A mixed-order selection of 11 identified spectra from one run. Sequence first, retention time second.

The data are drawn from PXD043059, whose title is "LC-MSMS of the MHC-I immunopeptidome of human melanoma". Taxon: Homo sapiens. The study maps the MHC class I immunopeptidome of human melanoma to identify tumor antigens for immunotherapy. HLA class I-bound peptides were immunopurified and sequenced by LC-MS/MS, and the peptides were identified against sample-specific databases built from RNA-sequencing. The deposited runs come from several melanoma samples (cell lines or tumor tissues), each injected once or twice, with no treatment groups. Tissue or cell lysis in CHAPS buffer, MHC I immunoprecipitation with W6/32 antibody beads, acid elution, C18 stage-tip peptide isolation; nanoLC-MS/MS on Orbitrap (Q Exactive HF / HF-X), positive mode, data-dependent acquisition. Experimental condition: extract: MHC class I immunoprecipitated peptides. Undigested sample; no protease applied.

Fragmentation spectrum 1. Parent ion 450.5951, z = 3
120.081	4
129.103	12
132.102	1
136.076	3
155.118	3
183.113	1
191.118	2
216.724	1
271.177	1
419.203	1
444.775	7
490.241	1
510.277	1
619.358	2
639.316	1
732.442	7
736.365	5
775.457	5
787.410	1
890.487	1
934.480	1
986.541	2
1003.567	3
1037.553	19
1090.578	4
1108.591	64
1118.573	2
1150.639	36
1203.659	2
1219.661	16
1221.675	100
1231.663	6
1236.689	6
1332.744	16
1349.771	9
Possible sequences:
1. KAFDRPSLFRI (secure, 99%)
Interpreted peaks:
120.081	4	immonium F
129.103	12	unknown
132.102	1	y1
136.076	3	unknown
155.118	3	unknown
183.113	1	b2-NH3
191.118	2	unknown
216.724	1	unknown
271.177	1	y2-NH3
419.203	1	FDR internal
444.775	7	y7²⁺
490.241	1	AFDR internal
510.277	1	unknown
619.358	2	unknown
639.316	1	unknown
732.442	7	y6
736.365	5	unknown
775.457	5	unknown
787.410	1	unknown
890.487	1	unknown
934.480	1	unknown
986.541	2	y8-NH3
1003.567	3	y8
1037.553	19	unknown
1090.578	4	unknown
1108.591	64	unknown
1118.573	2	unknown
1150.639	36	y9
1203.659	2	y10-H2O
1219.661	16	unknown
1221.675	100	y10
1231.663	6	unknown
1236.689	6	unknown
1332.744	16	unknown
1349.771	9	p
RT: 64.8 min

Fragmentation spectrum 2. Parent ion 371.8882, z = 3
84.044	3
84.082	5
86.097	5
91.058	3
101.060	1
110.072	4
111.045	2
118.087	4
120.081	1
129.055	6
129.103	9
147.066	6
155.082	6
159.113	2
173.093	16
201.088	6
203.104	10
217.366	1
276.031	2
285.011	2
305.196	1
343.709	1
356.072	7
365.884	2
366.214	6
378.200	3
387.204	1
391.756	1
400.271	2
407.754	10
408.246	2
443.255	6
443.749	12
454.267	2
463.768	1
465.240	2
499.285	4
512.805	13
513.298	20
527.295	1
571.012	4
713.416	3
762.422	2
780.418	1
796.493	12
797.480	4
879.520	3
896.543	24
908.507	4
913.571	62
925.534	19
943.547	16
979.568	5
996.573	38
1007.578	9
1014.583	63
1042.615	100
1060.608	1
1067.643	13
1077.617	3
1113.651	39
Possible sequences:
1. AENQRRLKV (secure, 99%)
Interpreted peaks:
84.044	3	immonium E-H2O
84.082	5	immonium K-NH3
86.097	5	immonium L/I
91.058	3	unknown
101.060	1	unknown
110.072	4	unknown
111.045	2	unknown
118.087	4	y1
120.081	1	unknown
129.055	6	unknown
129.103	9	unknown
147.066	6	unknown
155.082	6	unknown
159.113	2	unknown
173.093	16	a2
201.088	6	b2
203.104	10	unknown
217.366	1	unknown
276.031	2	unknown
285.011	2	unknown
305.196	1	y7³⁺
343.709	1	unknown
356.072	7	unknown
365.884	2	p-H2O³⁺
366.214	6	p-NH3³⁺
378.200	3	b6²⁺
387.204	1	unknown
391.756	1	y6-NH3²⁺
400.271	2	y6²⁺
407.754	10	unknown
408.246	2	unknown
443.255	6	unknown
443.749	12	unknown
454.267	2	unknown
463.768	1	unknown
465.240	2	unknown
499.285	4	unknown
512.805	13	y8-H2O²⁺
513.298	20	y8-NH3²⁺
527.295	1	unknown
571.012	4	unknown
713.416	3	unknown
762.422	2	unknown
780.418	1	unknown
796.493	12	unknown
797.480	4	unknown
879.520	3	unknown
896.543	24	y7-NH3
908.507	4	unknown
913.571	62	y7
925.534	19	unknown
943.547	16	unknown
979.568	5	unknown
996.573	38	b8
1007.578	9	unknown
1014.583	63	unknown
1042.615	100	y8
1060.608	1	unknown
1067.643	13	unknown
1077.617	3	unknown
1113.651	39	p
RT: 19.6 min

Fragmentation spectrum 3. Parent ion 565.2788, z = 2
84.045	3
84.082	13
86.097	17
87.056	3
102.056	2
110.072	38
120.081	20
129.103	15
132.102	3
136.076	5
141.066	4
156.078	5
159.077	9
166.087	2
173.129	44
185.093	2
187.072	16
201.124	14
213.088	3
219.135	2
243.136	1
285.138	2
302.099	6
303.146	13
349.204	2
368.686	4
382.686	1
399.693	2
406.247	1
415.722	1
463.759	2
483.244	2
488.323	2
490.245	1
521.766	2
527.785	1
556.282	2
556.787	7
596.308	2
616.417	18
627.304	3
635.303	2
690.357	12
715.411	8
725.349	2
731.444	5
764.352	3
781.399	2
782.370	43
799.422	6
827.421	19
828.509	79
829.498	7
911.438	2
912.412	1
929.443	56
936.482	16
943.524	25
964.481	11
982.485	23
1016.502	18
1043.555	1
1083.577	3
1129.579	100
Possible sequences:
1. SLFGERHHF (probable, 90%)
Interpreted peaks:
84.045	3	immonium E-H2O
84.082	13	unknown
86.097	17	immonium L/I
87.056	3	unknown
102.056	2	immonium E
110.072	38	immonium H
120.081	20	immonium F
129.103	15	unknown
132.102	3	unknown
136.076	5	unknown
141.066	4	unknown
156.078	5	unknown
159.077	9	unknown
166.087	2	y1
173.129	44	a2
185.093	2	unknown
187.072	16	unknown
201.124	14	b2
213.088	3	unknown
219.135	2	unknown
243.136	1	unknown
285.138	2	y2-H2O
302.099	6	unknown
303.146	13	y2
349.204	2	unknown
368.686	4	unknown
382.686	1	y6-H2O²⁺
399.693	2	unknown
406.247	1	unknown
415.722	1	unknown
463.759	2	unknown
483.244	2	unknown
488.323	2	unknown
490.245	1	FGER internal
521.766	2	y8²⁺
527.785	1	unknown
556.282	2	p-H2O²⁺
556.787	7	unknown
596.308	2	y4
616.417	18	unknown
627.304	3	unknown
635.303	2	unknown
690.357	12	b6
715.411	8	unknown
725.349	2	y5
731.444	5	unknown
764.352	3	y6-H2O
781.399	2	unknown
782.370	43	y6
799.422	6	a7
827.421	19	b7
828.509	79	unknown
829.498	7	unknown
911.438	2	y7-H2O
912.412	1	y7-NH3
929.443	56	y7
936.482	16	a8
943.524	25	unknown
964.481	11	b8
982.485	23	unknown
1016.502	18	unknown
1043.555	1	unknown
1083.577	3	unknown
1129.579	100	unknown
Another precursor seems to contribute: GEDPDKRISI, 2+, precursor 565.30. Ions: 132.102 [y1] | 187.072 [b2] | 219.135 [y2] | 302.099 [b3] | 488.323 [y4] | 616.417 [y5] | 731.444 [y6] | 943.524 [y8]
RT: 42.5 min

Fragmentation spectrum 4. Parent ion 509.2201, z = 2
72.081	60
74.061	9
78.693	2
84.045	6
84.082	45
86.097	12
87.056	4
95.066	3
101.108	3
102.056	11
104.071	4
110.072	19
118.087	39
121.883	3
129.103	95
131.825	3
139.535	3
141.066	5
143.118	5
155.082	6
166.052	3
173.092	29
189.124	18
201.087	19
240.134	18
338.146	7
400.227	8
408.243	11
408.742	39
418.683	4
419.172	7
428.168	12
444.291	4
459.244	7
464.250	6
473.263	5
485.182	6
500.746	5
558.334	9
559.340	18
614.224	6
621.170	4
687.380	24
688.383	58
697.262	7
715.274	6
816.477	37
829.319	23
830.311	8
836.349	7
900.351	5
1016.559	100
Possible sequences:
1. AEHM(+15.99)ETNAV (secure, 99%)
Interpreted peaks:
72.081	60	immonium V
74.061	9	immonium T
78.693	2	unknown
84.045	6	immonium E-H2O
84.082	45	unknown
86.097	12	unknown
87.056	4	immonium N
95.066	3	unknown
101.108	3	unknown
102.056	11	immonium E
104.071	4	unknown
110.072	19	immonium H
118.087	39	y1
121.883	3	unknown
129.103	95	unknown
131.825	3	unknown
139.535	3	unknown
141.066	5	unknown
143.118	5	unknown
155.082	6	unknown
166.052	3	unknown
173.092	29	a2
189.124	18	y2
201.087	19	b2
240.134	18	unknown
338.146	7	b3
400.227	8	unknown
408.243	11	unknown
408.742	39	unknown
418.683	4	unknown
419.172	7	unknown
428.168	12	unknown
444.291	4	unknown
459.244	7	unknown
464.250	6	unknown
473.263	5	unknown
485.182	6	b4
500.746	5	unknown
558.334	9	unknown
559.340	18	unknown
614.224	6	b5
621.170	4	unknown
687.380	24	unknown
688.383	58	unknown
697.262	7	b6-H2O
715.274	6	b6
816.477	37	unknown
829.319	23	b7
830.311	8	unknown
836.349	7	b8-CH4SO
900.351	5	b8
1016.559	100	unknown
RT: 19.6 min

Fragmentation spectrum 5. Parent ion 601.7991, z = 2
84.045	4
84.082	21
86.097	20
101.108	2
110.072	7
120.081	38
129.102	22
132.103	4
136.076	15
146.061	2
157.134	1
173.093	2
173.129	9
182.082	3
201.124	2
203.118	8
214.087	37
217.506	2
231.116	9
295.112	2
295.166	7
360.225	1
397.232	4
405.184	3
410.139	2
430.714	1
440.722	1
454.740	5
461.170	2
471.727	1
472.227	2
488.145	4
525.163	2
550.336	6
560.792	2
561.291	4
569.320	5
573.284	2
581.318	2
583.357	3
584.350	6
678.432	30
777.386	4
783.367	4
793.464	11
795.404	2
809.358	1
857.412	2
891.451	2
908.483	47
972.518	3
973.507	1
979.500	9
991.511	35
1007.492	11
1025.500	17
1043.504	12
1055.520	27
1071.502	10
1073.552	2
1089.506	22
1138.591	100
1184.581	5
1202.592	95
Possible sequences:
1. FM(+15.99)DDKRVYI (secure, 99%)
Interpreted peaks:
84.045	4	unknown
84.082	21	immonium K-NH3
86.097	20	immonium L/I
101.108	2	immonium K
110.072	7	unknown
120.081	38	immonium F
129.102	22	unknown
132.103	4	y1
136.076	15	immonium Y
146.061	2	unknown
157.134	1	unknown
173.093	2	unknown
173.129	9	unknown
182.082	3	unknown
201.124	2	unknown
203.118	8	unknown
214.087	37	unknown
217.506	2	unknown
231.116	9	unknown
295.112	2	b2
295.166	7	y2
360.225	1	unknown
397.232	4	y6²⁺
405.184	3	b6²⁺
410.139	2	b3
430.714	1	unknown
440.722	1	unknown
454.740	5	y7²⁺
461.170	2	b4-CH4SO
471.727	1	unknown
472.227	2	unknown
488.145	4	unknown
525.163	2	b4
550.336	6	y4
560.792	2	unknown
561.291	4	unknown
569.320	5	unknown
573.284	2	unknown
581.318	2	unknown
583.357	3	unknown
584.350	6	unknown
678.432	30	y5
777.386	4	unknown
783.367	4	unknown
793.464	11	y6
795.404	2	unknown
809.358	1	b6
857.412	2	unknown
891.451	2	y7-NH3
908.483	47	y7
972.518	3	unknown
973.507	1	unknown
979.500	9	unknown
991.511	35	unknown
1007.492	11	b8-CH4SO
1025.500	17	unknown
1043.504	12	a8
1055.520	27	y8
1071.502	10	b8
1073.552	2	unknown
1089.506	22	unknown
1138.591	100	unknown
1184.581	5	unknown
1202.592	95	p
RT: 48.2 min

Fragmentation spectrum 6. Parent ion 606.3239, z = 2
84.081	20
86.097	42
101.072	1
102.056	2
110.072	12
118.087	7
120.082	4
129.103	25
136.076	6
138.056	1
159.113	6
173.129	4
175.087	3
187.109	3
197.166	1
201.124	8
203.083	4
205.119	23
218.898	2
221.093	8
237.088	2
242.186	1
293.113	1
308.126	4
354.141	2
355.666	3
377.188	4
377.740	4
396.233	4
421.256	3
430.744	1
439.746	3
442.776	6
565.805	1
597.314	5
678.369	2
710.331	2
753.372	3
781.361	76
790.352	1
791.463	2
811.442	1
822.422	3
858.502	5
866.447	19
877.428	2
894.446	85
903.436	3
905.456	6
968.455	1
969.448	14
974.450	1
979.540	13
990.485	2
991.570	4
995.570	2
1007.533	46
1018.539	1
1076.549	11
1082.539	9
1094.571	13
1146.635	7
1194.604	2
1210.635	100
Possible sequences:
1. SEHERAAILSV (secure, 99%)
Interpreted peaks:
84.081	20	unknown
86.097	42	immonium L/I
101.072	1	unknown
102.056	2	immonium E
110.072	12	immonium H
118.087	7	y1
120.082	4	unknown
129.103	25	unknown
136.076	6	unknown
138.056	1	unknown
159.113	6	unknown
173.129	4	LS-CO internal
175.087	3	unknown
187.109	3	y2-H2O
197.166	1	unknown
201.124	8	LS internal
203.083	4	unknown
205.119	23	y2
218.898	2	unknown
221.093	8	unknown
237.088	2	unknown
242.186	1	unknown
293.113	1	unknown
308.126	4	unknown
354.141	2	b3
355.666	3	b6²⁺
377.188	4	unknown
377.740	4	unknown
396.233	4	unknown
421.256	3	unknown
430.744	1	unknown
439.746	3	unknown
442.776	6	unknown
565.805	1	unknown
597.314	5	p-H2O²⁺
678.369	2	unknown
710.331	2	b6
753.372	3	a7
781.361	76	b7
790.352	1	unknown
791.463	2	unknown
811.442	1	unknown
822.422	3	unknown
858.502	5	y8
866.447	19	a8
877.428	2	b8-NH3
894.446	85	b8
903.436	3	unknown
905.456	6	unknown
968.455	1	unknown
969.448	14	unknown
974.450	1	unknown
979.540	13	a9
990.485	2	unknown
991.570	4	unknown
995.570	2	y9
1007.533	46	b9
1018.539	1	unknown
1076.549	11	b10-H2O
1082.539	9	unknown
1094.571	13	b10
1146.635	7	unknown
1194.604	2	unknown
1210.635	100	unknown
RT: 50.4 min

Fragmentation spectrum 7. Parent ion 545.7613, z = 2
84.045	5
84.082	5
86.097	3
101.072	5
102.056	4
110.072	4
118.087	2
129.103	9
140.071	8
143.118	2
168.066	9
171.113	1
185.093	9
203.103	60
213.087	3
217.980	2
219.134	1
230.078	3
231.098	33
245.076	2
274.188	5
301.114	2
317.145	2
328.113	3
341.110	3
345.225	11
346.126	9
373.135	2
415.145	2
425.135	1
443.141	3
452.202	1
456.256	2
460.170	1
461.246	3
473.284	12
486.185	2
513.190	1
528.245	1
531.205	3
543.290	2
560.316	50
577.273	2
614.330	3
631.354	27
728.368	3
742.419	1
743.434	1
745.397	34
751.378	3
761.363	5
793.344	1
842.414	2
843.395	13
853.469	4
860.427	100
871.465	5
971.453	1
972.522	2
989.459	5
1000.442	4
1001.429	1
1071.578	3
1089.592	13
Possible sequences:
1. TEDNASQARV (secure, 99%)
Interpreted peaks:
84.045	5	immonium E-H2O
84.082	5	unknown
86.097	3	unknown
101.072	5	immonium Q
102.056	4	immonium E
110.072	4	unknown
118.087	2	y1
129.103	9	unknown
140.071	8	unknown
143.118	2	unknown
168.066	9	unknown
171.113	1	unknown
185.093	9	unknown
203.103	60	a2
213.087	3	b2-H2O
217.980	2	unknown
219.134	1	unknown
230.078	3	DN internal
231.098	33	b2
245.076	2	ED internal
274.188	5	y2
301.114	2	DNA internal
317.145	2	unknown
328.113	3	b3-H2O
341.110	3	unknown
345.225	11	y3
346.126	9	b3
373.135	2	unknown
415.145	2	unknown
425.135	1	unknown
443.141	3	b4-NH3
452.202	1	unknown
456.256	2	y4-NH3
460.170	1	b4
461.246	3	unknown
473.284	12	y4
486.185	2	unknown
513.190	1	b5-H2O
528.245	1	unknown
531.205	3	b5
543.290	2	y5-NH3
560.316	50	y5
577.273	2	unknown
614.330	3	y6-NH3
631.354	27	y6
728.368	3	y7-NH3
742.419	1	unknown
743.434	1	unknown
745.397	34	y7
751.378	3	unknown
761.363	5	unknown
793.344	1	unknown
842.414	2	y8-H2O
843.395	13	y8-NH3
853.469	4	unknown
860.427	100	y8
871.465	5	unknown
971.453	1	y9-H2O
972.522	2	unknown
989.459	5	y9
1000.442	4	unknown
1001.429	1	unknown
1071.578	3	unknown
1089.592	13	unknown
RT: 23.2 min

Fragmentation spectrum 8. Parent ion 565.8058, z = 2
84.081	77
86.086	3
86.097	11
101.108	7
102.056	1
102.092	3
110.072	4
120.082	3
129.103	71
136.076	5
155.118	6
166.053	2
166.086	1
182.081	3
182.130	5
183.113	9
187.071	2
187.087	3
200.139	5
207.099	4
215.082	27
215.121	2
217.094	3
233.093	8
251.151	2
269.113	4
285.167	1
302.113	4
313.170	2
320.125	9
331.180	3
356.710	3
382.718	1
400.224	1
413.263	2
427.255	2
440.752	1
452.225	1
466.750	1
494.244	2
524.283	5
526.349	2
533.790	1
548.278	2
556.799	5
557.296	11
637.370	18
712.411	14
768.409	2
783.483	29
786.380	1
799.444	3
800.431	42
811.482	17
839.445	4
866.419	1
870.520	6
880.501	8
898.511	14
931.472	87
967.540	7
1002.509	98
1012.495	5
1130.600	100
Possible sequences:
1. KAMYIRVSY (secure, 98%)
Interpreted peaks:
84.081	77	immonium K-NH3
86.086	3	unknown
86.097	11	immonium L/I
101.108	7	a1
102.056	1	unknown
102.092	3	unknown
110.072	4	unknown
120.082	3	unknown
129.103	71	unknown
136.076	5	immonium Y
155.118	6	unknown
166.053	2	unknown
166.086	1	unknown
182.081	3	y1
182.130	5	b2-H2O
183.113	9	b2-NH3
187.071	2	unknown
187.087	3	unknown
200.139	5	b2
207.099	4	unknown
215.082	27	unknown
215.121	2	unknown
217.094	3	unknown
233.093	8	unknown
251.151	2	unknown
269.113	4	y2
285.167	1	unknown
302.113	4	unknown
313.170	2	b3-H2O
320.125	9	unknown
331.180	3	b3
356.710	3	unknown
382.718	1	unknown
400.224	1	unknown
413.263	2	unknown
427.255	2	unknown
440.752	1	unknown
452.225	1	unknown
466.750	1	b8-NH3²⁺
494.244	2	b4
524.283	5	y4
526.349	2	unknown
533.790	1	unknown
548.278	2	unknown
556.799	5	p-H2O²⁺
557.296	11	p-NH3²⁺
637.370	18	y5
712.411	14	unknown
768.409	2	unknown
783.483	29	unknown
786.380	1	unknown
799.444	3	unknown
800.431	42	y6
811.482	17	unknown
839.445	4	unknown
866.419	1	unknown
870.520	6	unknown
880.501	8	unknown
898.511	14	unknown
931.472	87	y7
967.540	7	unknown
1002.509	98	y8
1012.495	5	unknown
1130.600	100	p
RT: 52.4 min

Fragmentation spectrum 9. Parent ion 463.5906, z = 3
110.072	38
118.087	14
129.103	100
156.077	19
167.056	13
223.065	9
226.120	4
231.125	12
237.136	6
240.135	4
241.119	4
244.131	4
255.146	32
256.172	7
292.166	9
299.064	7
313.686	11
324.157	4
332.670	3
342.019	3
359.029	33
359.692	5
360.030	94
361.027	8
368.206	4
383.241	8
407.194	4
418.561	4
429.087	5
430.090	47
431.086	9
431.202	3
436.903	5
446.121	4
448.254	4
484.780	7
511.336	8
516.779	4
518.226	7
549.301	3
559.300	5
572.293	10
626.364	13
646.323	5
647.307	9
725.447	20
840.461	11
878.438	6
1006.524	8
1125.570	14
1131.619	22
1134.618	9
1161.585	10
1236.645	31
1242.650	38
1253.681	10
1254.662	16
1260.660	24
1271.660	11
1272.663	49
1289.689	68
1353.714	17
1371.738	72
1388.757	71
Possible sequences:
1. KEYKDVDKKHV (secure, 99%)
Interpreted peaks:
110.072	38	immonium H
118.087	14	y1
129.103	100	unknown
156.077	19	unknown
167.056	13	unknown
223.065	9	unknown
226.120	4	unknown
231.125	12	unknown
237.136	6	y2-H2O
240.135	4	b2-H2O
241.119	4	b2-NH3
244.131	4	unknown
255.146	32	y2
256.172	7	y4²⁺
292.166	9	unknown
299.064	7	unknown
313.686	11	y5²⁺
324.157	4	b5-NH3²⁺
332.670	3	b5²⁺
342.019	3	unknown
359.029	33	unknown
359.692	5	unknown
360.030	94	unknown
361.027	8	unknown
368.206	4	unknown
383.241	8	y3
407.194	4	YKD internal
418.561	4	unknown
429.087	5	unknown
430.090	47	unknown
431.086	9	unknown
431.202	3	b7-NH3²⁺
436.903	5	unknown
446.121	4	unknown
448.254	4	unknown
484.780	7	y8²⁺
511.336	8	y4
516.779	4	unknown
518.226	7	unknown
549.301	3	b4
559.300	5	b9-NH3²⁺
572.293	10	unknown
626.364	13	y5
646.323	5	b5-H2O
647.307	9	b5-NH3
725.447	20	unknown
840.461	11	y7
878.438	6	unknown
1006.524	8	b8
1125.570	14	unknown
1131.619	22	y9
1134.618	9	b9
1161.585	10	unknown
1236.645	31	unknown
1242.650	38	y10-H2O
1253.681	10	unknown
1254.662	16	b10-NH3
1260.660	24	y10
1271.660	11	unknown
1272.663	49	unknown
1289.689	68	unknown
1353.714	17	unknown
1371.738	72	unknown
1388.757	71	p
RT: 14.0 min

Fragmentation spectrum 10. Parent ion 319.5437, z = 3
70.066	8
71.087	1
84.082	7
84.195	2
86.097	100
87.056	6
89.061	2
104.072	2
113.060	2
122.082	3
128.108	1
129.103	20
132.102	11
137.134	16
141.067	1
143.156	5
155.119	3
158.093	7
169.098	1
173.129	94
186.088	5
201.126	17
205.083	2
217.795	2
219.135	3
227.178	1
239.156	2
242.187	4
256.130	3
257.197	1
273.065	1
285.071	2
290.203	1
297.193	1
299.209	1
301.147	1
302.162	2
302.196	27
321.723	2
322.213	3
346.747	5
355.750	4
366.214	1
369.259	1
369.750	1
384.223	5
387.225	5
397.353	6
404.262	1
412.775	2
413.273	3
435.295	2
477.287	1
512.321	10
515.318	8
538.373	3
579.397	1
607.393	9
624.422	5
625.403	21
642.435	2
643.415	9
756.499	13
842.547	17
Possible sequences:
1. SLLKKPASI (secure, 99%)
Interpreted peaks:
70.066	8	immonium P
71.087	1	unknown
84.082	7	immonium K-NH3
84.195	2	unknown
86.097	100	immonium L/I
87.056	6	unknown
89.061	2	unknown
104.072	2	unknown
113.060	2	unknown
122.082	3	unknown
128.108	1	unknown
129.103	20	unknown
132.102	11	y1
137.134	16	unknown
141.067	1	unknown
143.156	5	unknown
155.119	3	unknown
158.093	7	unknown
169.098	1	PA internal
173.129	94	a2
186.088	5	unknown
201.126	17	b2
205.083	2	unknown
217.795	2	unknown
219.135	3	y2
227.178	1	LL internal
239.156	2	unknown
242.187	4	LK internal
256.130	3	PAS internal
257.197	1	KK internal
273.065	1	unknown
285.071	2	unknown
290.203	1	unknown
297.193	1	KPA internal
299.209	1	unknown
301.147	1	unknown
302.162	2	unknown
302.196	27	unknown
321.723	2	unknown
322.213	3	y6²⁺
346.747	5	unknown
355.750	4	unknown
366.214	1	unknown
369.259	1	unknown
369.750	1	b7²⁺
384.223	5	KPAS internal
387.225	5	y4
397.353	6	unknown
404.262	1	b8-H2O²⁺
412.775	2	unknown
413.273	3	unknown
435.295	2	y8²⁺
477.287	1	unknown
512.321	10	unknown
515.318	8	y5
538.373	3	unknown
579.397	1	unknown
607.393	9	unknown
624.422	5	unknown
625.403	21	y6-H2O
642.435	2	unknown
643.415	9	y6
756.499	13	y7
842.547	17	unknown
RT: 44.3 min

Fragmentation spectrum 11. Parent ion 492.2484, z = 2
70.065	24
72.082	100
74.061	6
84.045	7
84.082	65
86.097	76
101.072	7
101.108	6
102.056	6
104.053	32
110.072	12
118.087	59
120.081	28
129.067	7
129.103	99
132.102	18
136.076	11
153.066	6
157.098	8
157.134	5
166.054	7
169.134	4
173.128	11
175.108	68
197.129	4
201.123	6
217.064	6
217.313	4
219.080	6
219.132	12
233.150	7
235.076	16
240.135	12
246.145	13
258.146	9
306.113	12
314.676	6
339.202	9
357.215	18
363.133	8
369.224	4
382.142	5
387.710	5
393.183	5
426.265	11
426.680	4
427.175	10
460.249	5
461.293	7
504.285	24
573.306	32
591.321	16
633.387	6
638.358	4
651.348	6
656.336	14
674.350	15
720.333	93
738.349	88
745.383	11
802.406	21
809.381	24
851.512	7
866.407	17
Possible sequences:
1. KEVFSM(+15.99)AGV (secure, 99%)
Interpreted peaks:
70.065	24	unknown
72.082	100	immonium V
74.061	6	unknown
84.045	7	immonium E-H2O
84.082	65	immonium K-NH3
86.097	76	unknown
101.072	7	AG-CO internal
101.108	6	a1
102.056	6	immonium E
104.053	32	immonium M
110.072	12	unknown
118.087	59	y1
120.081	28	immonium F
129.067	7	AG internal
129.103	99	unknown
132.102	18	unknown
136.076	11	unknown
153.066	6	unknown
157.098	8	y2-H2O
157.134	5	unknown
166.054	7	unknown
169.134	4	unknown
173.128	11	unknown
175.108	68	y2
197.129	4	unknown
201.123	6	unknown
217.064	6	SM(+15.99)-H2O internal
217.313	4	unknown
219.080	6	M(+15.99)A internal
219.132	12	unknown
233.150	7	unknown
235.076	16	SM(+15.99) internal
240.135	12	b2-H2O
246.145	13	y3
258.146	9	b2
306.113	12	SM(+15.99)A internal
314.676	6	unknown
339.202	9	b3-H2O
357.215	18	b3
363.133	8	SM(+15.99)AG internal
369.224	4	unknown
382.142	5	FSM(+15.99) internal
387.710	5	unknown
393.183	5	y4
426.265	11	unknown
426.680	4	unknown
427.175	10	unknown
460.249	5	p-CH4SO²⁺
461.293	7	unknown
504.285	24	b4
573.306	32	b5-H2O
591.321	16	b5
633.387	6	unknown
638.358	4	unknown
651.348	6	unknown
656.336	14	unknown
674.350	15	b6-CH4SO
720.333	93	b6-H2O
738.349	88	b6
745.383	11	unknown
802.406	21	unknown
809.381	24	b7
851.512	7	unknown
866.407	17	b8
RT: 47.4 min